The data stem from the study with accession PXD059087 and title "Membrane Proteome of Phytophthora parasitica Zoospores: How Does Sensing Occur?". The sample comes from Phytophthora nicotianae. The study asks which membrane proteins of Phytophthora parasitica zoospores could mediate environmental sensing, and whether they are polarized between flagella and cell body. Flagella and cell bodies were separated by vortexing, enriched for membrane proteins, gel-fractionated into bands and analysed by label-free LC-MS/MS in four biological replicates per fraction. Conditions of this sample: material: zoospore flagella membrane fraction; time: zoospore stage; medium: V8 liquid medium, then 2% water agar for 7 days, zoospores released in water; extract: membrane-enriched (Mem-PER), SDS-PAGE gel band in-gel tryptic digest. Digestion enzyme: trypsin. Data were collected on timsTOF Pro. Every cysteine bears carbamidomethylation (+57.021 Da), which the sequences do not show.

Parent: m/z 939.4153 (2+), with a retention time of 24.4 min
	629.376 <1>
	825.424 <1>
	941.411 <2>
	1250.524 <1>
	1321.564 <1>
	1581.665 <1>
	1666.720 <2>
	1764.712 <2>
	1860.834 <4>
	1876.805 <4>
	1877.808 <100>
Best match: LPVSEADLDGNDEGCMR
Match probability: 0.60
Competing matches: another sequence or form 0.40
Ions assigned:
1764.712 → y16
825.424 → b8
1877.808 → prec